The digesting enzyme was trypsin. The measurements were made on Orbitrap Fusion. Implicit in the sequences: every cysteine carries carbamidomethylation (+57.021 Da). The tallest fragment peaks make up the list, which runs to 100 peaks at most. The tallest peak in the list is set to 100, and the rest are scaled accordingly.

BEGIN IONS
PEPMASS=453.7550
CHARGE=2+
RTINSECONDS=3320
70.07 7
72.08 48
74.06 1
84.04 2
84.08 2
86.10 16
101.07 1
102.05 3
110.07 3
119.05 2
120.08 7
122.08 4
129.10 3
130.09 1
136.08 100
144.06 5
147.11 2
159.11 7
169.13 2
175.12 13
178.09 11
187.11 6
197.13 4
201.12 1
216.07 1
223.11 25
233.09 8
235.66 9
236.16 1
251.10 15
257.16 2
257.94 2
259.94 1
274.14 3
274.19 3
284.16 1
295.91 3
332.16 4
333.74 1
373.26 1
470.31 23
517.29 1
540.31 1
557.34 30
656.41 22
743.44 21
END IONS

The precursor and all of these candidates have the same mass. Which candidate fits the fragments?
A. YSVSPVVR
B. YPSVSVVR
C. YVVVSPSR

Candidate A: YSVSPVVR. The matched b and y ions number 9 for A, 4 for B and 2 for C.

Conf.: confident
Fragment assignments: immonium Y = 136.08, immonium V = 72.08, y5 = 557.34, a2 = 223.11, y4 = 470.31, y6 = 656.41, y7 = 743.44, b2 = 251.10, y1 = 175.12, y4^2 = 235.66, b2-H2O = 233.09, immonium P = 70.07, SV-CO internal = 159.11, SV internal = 187.11, b3-H2O = 332.16, PV internal = 197.13, SVS internal = 274.14, y2 = 274.19, PV-CO internal = 169.13, y2-NH3 = 257.16, VSP internal = 284.16, y3 = 373.26, y5-NH3 = 540.31